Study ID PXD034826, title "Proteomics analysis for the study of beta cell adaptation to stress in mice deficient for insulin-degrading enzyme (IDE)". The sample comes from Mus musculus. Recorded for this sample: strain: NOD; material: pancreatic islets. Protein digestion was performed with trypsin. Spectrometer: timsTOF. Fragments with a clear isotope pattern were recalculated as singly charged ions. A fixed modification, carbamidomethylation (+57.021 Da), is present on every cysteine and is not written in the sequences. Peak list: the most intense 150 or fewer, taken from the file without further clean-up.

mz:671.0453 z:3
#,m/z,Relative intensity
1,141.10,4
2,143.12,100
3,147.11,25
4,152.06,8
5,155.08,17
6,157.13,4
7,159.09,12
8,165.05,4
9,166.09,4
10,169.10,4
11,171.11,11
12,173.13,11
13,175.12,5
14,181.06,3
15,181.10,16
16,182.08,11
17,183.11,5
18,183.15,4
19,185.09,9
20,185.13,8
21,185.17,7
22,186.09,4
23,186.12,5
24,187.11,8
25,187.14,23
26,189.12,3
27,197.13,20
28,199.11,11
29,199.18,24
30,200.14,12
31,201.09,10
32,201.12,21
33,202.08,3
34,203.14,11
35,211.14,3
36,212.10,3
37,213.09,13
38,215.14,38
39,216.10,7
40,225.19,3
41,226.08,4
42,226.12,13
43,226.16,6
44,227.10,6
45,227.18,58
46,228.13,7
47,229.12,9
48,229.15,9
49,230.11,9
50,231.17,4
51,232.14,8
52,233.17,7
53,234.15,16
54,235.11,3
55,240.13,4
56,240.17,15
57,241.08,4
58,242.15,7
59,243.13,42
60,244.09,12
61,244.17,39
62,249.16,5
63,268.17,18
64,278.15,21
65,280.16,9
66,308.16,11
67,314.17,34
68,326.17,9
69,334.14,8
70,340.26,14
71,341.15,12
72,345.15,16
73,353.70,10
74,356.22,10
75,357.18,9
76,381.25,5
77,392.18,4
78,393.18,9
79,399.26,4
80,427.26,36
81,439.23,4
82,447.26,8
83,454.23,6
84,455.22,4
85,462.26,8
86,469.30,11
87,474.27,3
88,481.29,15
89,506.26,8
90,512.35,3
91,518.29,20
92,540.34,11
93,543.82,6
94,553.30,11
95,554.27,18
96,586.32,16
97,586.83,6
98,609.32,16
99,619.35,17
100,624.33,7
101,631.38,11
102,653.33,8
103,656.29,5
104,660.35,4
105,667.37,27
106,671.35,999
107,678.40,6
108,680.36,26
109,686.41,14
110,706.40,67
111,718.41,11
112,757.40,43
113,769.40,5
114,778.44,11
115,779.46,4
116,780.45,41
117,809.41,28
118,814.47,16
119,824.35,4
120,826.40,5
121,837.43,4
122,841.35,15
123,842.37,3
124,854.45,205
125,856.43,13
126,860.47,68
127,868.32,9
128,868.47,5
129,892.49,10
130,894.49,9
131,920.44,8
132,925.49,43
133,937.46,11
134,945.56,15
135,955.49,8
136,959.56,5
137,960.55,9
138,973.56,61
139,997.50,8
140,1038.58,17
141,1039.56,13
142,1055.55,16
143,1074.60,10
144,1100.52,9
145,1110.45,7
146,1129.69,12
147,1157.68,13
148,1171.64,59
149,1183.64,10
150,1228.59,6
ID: RPNLPQPGILAPPWLEGR, 99%
Mods: none
Elemental formula: C93H147N27O23
Calculated monoisotopic mass: 2010.1163 Da
Mass error: -1.1 ppm
Backbone bonds with an ion: 12 of 17
Protein's organism: Mus musculus
Precursor neutral mass: 2010.114 Da
Order not fixed by the main ion series: R1-L4, P5-Q6, P7-G8
Peak assignments:
y_1 175.12
y_2 232.14
y_3++ 181.10
y_4 474.27
y_5 660.35
y_6 757.40
y_7 854.45
y_8 925.49
y_9 1038.58
b_4 481.29
b_6 706.40
b_6++ 353.70
b_8 860.47
b_9 973.56
b_10++ 543.82
b_11 1157.68
y_7-NH3 837.43
b_12-NH3++ 619.35
a_9 945.56
a_11 1129.69
int(PGI) 268.17
int(PGIL) 381.25
imm(W) 159.09